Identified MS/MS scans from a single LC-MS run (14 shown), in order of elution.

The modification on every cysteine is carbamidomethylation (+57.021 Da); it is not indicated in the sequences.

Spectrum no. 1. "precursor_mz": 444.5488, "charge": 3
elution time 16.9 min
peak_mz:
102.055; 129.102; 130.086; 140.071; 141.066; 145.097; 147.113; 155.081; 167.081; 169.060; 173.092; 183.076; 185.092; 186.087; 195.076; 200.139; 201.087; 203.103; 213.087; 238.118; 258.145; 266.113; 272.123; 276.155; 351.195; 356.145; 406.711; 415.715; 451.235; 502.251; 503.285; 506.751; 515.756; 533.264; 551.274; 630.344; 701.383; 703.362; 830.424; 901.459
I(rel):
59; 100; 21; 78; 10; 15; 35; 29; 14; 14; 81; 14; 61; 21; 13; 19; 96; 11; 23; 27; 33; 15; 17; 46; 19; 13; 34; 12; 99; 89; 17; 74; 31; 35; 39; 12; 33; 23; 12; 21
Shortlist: {"ETAEAEAKPEEK": "secure, 99%"}
Precursor error: -0.5 ppm
Bonds covered: 10 of 11
Measured neutral mass: 1330.625 Da
Peak labels:
102.055  a1+
129.102  y1-H2O+
130.086  y1-NH3+
145.097  internal TA-CO
147.113  y1+
155.081  internal TA-H2O
173.092  internal TA
183.076  internal AE-H2O
200.139  internal AK
201.087  internal AE
203.103  y3++
213.087  b2-H2O+
258.145  y2-H2O+
272.123  internal AEA
276.155  y2+
351.195  y6++
356.145  internal PEE
406.711  y7-H2O++
415.715  y7++
451.235  y8++
502.251  y4+
506.751  y9-H2O++
515.756  y9++
551.274  y10++
630.344  y5+
701.383  y6+
830.424  y7+
901.459  y8+

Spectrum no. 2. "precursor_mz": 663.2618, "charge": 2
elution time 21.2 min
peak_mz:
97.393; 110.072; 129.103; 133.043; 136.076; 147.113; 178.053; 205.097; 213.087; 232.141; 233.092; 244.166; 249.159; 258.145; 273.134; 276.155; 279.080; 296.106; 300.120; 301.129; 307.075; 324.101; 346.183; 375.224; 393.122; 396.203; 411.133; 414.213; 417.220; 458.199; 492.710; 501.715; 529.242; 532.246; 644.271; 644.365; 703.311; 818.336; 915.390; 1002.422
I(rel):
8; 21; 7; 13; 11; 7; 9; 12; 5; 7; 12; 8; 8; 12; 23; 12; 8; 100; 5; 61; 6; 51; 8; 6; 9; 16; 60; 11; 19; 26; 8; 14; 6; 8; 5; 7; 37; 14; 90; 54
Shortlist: {"CYSPDGNDANGR": "secure, 99%"}
Precursor error: -0.9 ppm
Bonds covered: 8 of 11
Measured neutral mass: 1324.509 Da
Peak labels:
133.043  a1+
136.076  immonium Y
213.087  internal PD
232.141  y2+
296.106  a2+
300.120  internal SPD
324.101  b2+
346.183  y3+
393.122  b3-H2O+
411.133  b3+
417.220  y4+
458.199  y9++
492.710  y10-H2O++
501.715  y10++
532.246  y5+
703.311  y7+
818.336  y8+
915.390  y9+
1002.422  y10+

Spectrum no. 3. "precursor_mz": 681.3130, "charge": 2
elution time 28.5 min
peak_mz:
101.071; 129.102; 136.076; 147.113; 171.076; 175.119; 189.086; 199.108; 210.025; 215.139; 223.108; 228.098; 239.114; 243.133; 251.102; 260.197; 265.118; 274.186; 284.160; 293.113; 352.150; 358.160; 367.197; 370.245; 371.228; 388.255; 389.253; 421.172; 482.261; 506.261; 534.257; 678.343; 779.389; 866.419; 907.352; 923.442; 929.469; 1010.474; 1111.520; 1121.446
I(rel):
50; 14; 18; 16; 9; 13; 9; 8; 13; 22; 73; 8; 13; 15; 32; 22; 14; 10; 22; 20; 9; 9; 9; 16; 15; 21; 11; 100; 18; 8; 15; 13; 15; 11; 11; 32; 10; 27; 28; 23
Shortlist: {"SYTSGSTSSDTLR": "secure, 99%"}
Precursor error: +0.6 ppm
Bonds covered: 8 of 12
Measured neutral mass: 1360.611 Da
Peak labels:
136.076  immonium Y
171.076  internal TS-H2O
175.119  y1+
189.086  internal TS
215.139  internal TL
223.108  a2+
251.102  b2+
265.118  internal YT
352.150  b3+
389.253  y3+
421.172  b4-H2O+
678.343  y6+
779.389  y7+
866.419  y8+
923.442  y9+
1010.474  y10+
1111.520  y11+

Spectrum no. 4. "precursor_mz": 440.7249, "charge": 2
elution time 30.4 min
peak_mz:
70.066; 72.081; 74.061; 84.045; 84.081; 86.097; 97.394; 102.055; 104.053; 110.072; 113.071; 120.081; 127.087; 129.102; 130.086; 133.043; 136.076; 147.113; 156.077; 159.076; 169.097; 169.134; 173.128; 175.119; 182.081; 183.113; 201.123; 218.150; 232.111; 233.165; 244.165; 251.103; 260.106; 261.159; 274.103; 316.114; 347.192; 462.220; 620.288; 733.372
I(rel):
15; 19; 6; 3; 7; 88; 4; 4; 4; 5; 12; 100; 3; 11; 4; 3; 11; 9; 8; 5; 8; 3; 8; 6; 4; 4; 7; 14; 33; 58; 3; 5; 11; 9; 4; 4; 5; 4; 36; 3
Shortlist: {"FLSADEAK": "secure, 99%"}
Precursor error: +1.6 ppm
Bonds covered: 6 of 7
Measured neutral mass: 879.435 Da
Peak labels:
84.045  immonium E-H2O
84.081  immonium K-NH3
86.097  immonium L/I
102.055  immonium E
120.081  immonium F
129.102  y1-H2O+
130.086  y1-NH3+
147.113  y1+
159.076  internal SA
201.123  y2-NH3+
218.150  y2+
233.165  a2+
261.159  b2+
274.103  internal SAD
316.114  internal ADE
347.192  y3+
462.220  y4+
620.288  y6+
733.372  y7+

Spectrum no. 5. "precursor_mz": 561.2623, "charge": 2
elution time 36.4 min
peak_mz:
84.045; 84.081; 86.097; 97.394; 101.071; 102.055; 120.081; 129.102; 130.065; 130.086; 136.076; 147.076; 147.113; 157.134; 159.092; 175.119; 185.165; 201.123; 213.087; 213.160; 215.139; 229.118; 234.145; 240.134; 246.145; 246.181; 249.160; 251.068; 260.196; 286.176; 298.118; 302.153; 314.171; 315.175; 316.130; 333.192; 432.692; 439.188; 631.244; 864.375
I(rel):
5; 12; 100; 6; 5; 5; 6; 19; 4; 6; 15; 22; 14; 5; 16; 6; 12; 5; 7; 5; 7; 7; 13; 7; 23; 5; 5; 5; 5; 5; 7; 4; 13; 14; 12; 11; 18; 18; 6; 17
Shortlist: {"GSIPDMTADSK": "probable, 90%"}
Precursor error: +2.7 ppm
Bonds covered: 3 of 10
Measured neutral mass: 1120.510 Da
Peak labels:
84.081  immonium K-NH3
86.097  immonium L/I
129.102  y1-H2O+
130.086  y1-NH3+
147.113  y1+
234.145  y2+
240.134  b3-H2O+
432.692  y8++
631.244  internal PDMTAD
864.375  y8+

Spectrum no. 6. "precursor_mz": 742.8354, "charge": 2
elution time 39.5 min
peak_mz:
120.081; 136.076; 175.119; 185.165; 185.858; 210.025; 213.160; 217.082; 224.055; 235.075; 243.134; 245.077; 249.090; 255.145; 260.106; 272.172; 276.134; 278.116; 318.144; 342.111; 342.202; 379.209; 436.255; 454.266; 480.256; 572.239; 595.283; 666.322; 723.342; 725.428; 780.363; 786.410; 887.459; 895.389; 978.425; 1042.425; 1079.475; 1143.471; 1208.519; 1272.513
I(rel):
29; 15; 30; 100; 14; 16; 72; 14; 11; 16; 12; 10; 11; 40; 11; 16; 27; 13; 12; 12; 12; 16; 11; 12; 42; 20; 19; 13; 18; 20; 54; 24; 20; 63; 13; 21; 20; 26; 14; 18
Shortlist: {"VLETM(+15.99)DGGADTGFR": "secure, 99%"}
Precursor error: -3.4 ppm
Bonds covered: 11 of 13
Measured neutral mass: 1483.656 Da
Peak labels:
120.081  immonium F
175.119  y1+
185.165  a2+
213.160  b2+
217.082  internal DT
243.134  internal LE
249.090  internal TM(+15.99)
342.202  b3+
379.209  y3+
480.256  y4+
572.239  y11++
595.283  y5+
666.322  y6+
723.342  y7+
780.363  y8+
895.389  y9+
978.425  y10-CH4SO+
1042.425  y10+
1079.475  y11-CH4SO+
1143.471  y11+
1208.519  y12-CH4SO+
1272.513  y12+

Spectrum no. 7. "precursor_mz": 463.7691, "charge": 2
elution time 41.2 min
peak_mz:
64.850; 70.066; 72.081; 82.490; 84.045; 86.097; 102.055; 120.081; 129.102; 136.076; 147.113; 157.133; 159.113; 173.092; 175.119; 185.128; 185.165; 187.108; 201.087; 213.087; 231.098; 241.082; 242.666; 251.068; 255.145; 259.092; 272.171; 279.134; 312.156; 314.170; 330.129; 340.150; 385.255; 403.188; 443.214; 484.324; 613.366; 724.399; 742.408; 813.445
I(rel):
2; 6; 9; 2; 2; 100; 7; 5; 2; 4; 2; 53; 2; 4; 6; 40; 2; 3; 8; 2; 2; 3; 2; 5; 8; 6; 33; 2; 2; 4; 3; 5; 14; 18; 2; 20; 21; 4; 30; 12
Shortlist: {"LAEEVLPR": "secure, 99%"}
Precursor error: +0.4 ppm
Bonds covered: 7 of 7
Measured neutral mass: 925.524 Da
Peak labels:
70.066  immonium P
72.081  immonium V
84.045  immonium E-H2O
86.097  immonium L/I
102.055  immonium E
157.133  a2+
173.092  internal AE-CO
175.119  y1+
185.128  b2+
201.087  internal AE
231.098  internal EE-CO
241.082  internal EE-H2O
242.666  y4++
255.145  y2-NH3+
259.092  internal EE
272.171  y2+
314.170  b3+
330.129  internal AEE
385.255  y3+
443.214  b4+
484.324  y4+
613.366  y5+
724.399  y6-H2O+
742.408  y6+
813.445  y7+

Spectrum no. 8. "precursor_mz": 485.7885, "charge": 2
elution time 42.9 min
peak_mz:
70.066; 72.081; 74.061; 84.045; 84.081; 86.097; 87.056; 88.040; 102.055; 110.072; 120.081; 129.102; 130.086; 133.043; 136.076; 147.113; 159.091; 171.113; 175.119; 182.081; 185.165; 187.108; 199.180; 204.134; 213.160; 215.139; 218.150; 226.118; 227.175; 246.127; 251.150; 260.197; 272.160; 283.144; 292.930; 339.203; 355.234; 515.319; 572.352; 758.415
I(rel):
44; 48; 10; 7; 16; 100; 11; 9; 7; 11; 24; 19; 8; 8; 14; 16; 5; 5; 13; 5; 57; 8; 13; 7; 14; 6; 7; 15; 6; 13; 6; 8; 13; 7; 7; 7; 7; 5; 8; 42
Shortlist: {"VLGENAVLR": "probable, 90%"}
Precursor error: +1.8 ppm
Bonds covered: 3 of 8
Measured neutral mass: 969.562 Da
Peak labels:
72.081  immonium V
84.045  immonium E-H2O
86.097  immonium L/I
87.056  immonium N
102.055  immonium E
171.113  internal LG
175.119  y1+
185.165  a2+
213.160  b2+
572.352  y5+
758.415  y7+

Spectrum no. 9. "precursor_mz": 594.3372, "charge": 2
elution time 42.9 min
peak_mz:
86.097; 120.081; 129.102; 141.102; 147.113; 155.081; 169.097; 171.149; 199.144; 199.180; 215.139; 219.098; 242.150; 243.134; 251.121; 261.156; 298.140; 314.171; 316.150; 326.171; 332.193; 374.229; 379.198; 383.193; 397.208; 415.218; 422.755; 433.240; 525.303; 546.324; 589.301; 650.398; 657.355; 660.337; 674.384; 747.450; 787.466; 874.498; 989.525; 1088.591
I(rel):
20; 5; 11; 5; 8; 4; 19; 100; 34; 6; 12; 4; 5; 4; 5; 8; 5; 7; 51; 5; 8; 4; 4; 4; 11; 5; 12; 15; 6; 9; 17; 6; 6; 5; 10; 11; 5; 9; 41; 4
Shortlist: {"VVDSLQLTANK": "secure, 99%"}
Precursor error: +3.4 ppm
Bonds covered: 10 of 10
Measured neutral mass: 1186.660 Da
Peak labels:
86.097  immonium L/I
129.102  y1-H2O+
147.113  y1+
171.149  a2+
199.144  b2+
215.139  internal LT
242.150  internal LQ
261.156  y2+
298.140  internal DSL-H2O
314.171  b3+
316.150  internal DSL
332.193  y3+
383.193  b4-H2O+
415.218  internal VDSL
433.240  y4+
546.324  y5+
657.355  y6-NH3+
674.384  y6+
787.466  y7+
874.498  y8+
989.525  y9+
1088.591  y10+

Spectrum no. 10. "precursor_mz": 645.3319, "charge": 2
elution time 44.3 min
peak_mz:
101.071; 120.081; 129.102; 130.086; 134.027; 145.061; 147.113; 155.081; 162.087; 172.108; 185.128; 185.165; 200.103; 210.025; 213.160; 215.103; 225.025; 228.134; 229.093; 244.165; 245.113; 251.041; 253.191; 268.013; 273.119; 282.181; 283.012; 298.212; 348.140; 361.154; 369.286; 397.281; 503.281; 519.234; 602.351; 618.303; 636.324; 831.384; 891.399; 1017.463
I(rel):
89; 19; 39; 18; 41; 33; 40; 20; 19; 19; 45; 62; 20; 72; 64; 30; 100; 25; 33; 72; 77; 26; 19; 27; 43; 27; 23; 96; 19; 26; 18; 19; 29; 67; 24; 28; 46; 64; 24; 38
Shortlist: {"QASCQLVENLK": "probable, 90%"}
Precursor error: +3.7 ppm
Bonds covered: 4 of 10
Measured neutral mass: 1288.649 Da
Peak labels:
101.071  a1+
129.102  y1-H2O+
130.086  y1-NH3+
147.113  y1+
172.108  a2+
200.103  b2+
503.281  y4+
602.351  y5+
636.324  parent-H2O++

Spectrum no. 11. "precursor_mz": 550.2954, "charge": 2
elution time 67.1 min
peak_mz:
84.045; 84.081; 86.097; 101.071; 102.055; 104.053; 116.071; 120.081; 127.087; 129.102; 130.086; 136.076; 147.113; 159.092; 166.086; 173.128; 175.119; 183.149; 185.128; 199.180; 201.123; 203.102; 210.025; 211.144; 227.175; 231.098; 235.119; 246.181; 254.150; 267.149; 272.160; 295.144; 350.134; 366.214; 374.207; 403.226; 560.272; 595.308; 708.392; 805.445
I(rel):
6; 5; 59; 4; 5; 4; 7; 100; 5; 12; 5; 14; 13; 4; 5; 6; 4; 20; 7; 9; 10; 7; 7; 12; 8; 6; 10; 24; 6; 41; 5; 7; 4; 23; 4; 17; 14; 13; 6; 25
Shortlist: {"FFPLYADVK": "secure, 99%"}
Precursor error: +1.1 ppm
Bonds covered: 5 of 8
Measured neutral mass: 1098.576 Da
Peak labels:
84.081  immonium K-NH3
86.097  immonium L/I
120.081  immonium F
129.102  y1-H2O+
130.086  y1-NH3+
136.076  immonium Y
147.113  y1+
183.149  internal PL-CO
211.144  internal PL
246.181  y2+
267.149  a2+
295.144  b2+
350.134  internal YAD
374.207  internal PLY
403.226  y7++
560.272  internal PLYAD
595.308  y5+
708.392  y6+
805.445  y7+

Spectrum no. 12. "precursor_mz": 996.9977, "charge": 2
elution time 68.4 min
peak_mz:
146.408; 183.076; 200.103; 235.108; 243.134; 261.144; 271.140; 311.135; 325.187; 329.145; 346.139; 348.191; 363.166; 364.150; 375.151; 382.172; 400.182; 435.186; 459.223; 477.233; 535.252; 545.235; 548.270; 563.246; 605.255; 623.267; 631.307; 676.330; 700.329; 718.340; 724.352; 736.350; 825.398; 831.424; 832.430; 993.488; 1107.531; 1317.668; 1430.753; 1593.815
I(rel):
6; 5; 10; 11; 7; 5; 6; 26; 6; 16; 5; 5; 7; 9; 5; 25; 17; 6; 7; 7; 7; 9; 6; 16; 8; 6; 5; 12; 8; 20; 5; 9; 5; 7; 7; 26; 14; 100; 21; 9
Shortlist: {"EAQAYLPINPATSDVFEK": "probable, 90%"}
Precursor error: -1.6 ppm
Bonds covered: 8 of 17
Measured neutral mass: 1991.981 Da
Peak labels:
183.076  b2-H2O+
200.103  internal AQ
235.108  internal AY
271.140  internal AQA
311.135  b3-H2O+
325.187  internal PIN
329.145  b3+
348.191  internal AYL
363.166  internal QAY
375.151  internal ATSD
382.172  b4-H2O+
400.182  b4+
535.252  a5+
545.235  b5-H2O+
563.246  b5+
676.330  b6+
724.352  y6+
825.398  y7+
993.488  y9+
1107.531  y10+
1317.668  y12+
1430.753  y13+
1593.815  y14+

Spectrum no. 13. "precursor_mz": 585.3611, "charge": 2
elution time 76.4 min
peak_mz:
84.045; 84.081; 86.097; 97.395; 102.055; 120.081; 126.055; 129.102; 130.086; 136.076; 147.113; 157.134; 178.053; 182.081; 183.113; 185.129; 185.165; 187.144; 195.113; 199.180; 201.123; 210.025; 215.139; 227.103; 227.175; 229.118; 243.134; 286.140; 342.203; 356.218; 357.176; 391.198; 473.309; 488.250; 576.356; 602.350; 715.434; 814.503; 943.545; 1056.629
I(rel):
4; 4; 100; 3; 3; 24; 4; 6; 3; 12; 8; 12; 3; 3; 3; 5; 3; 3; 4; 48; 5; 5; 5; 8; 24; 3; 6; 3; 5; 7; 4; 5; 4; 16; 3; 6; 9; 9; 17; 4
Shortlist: {"ILEVIENLVK": "secure, 98%"}
Precursor error: +0.8 ppm
Bonds covered: 7 of 9
Measured neutral mass: 1168.708 Da
Peak labels:
84.045  immonium E-H2O
84.081  immonium K-NH3
86.097  immonium L/I
102.055  immonium E
129.102  y1-H2O+
130.086  y1-NH3+
147.113  y1+
199.180  a2+
201.123  internal EV-CO
215.139  internal LE-CO
227.175  b2+
229.118  internal EV
243.134  internal LE
342.203  internal LEV
356.218  b3+
357.176  internal IEN
473.309  y4+
576.356  parent-H2O++
602.350  y5+
715.434  y6+
814.503  y7+
943.545  y8+
1056.629  y9+

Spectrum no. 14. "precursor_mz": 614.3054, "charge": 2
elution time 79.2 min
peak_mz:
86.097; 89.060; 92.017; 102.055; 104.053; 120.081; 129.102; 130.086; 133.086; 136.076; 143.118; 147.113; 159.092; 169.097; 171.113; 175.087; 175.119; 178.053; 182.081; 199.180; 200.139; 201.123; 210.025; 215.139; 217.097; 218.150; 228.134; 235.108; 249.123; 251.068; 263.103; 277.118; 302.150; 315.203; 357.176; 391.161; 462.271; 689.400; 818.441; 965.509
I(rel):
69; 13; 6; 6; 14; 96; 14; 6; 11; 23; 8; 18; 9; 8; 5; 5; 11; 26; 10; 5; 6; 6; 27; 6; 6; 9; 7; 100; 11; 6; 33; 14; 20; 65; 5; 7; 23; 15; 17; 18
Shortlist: {"DFFENIFPAK": "secure, 99%"}
Precursor error: -0.8 ppm
Bonds covered: 7 of 9
Measured neutral mass: 1226.596 Da
Peak labels:
86.097  immonium L/I
102.055  immonium E
120.081  immonium F
129.102  y1-H2O+
130.086  y1-NH3+
147.113  y1+
169.097  internal PA
200.139  y2-H2O+
201.123  y2-NH3+
218.150  y2+
228.134  internal NI
235.108  a2+
249.123  internal FE-CO
263.103  b2+
277.118  internal FE
315.203  y3+
357.176  internal ENI
391.161  internal FEN
462.271  y4+
689.400  y6+
818.441  y7+
965.509  y8+

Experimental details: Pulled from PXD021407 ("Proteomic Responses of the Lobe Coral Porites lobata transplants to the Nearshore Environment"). Biological source: Porites lobata. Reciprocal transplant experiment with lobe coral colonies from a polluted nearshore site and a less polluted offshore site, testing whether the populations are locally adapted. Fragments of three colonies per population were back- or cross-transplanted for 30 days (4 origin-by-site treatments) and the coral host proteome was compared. Conditions of this sample: material: coral fragment; extract: host S9 post-mitochondrial protein fraction, tryptic digest. The digestion used trypsin. Instrument: Q Exactive; fragmentation: HCD.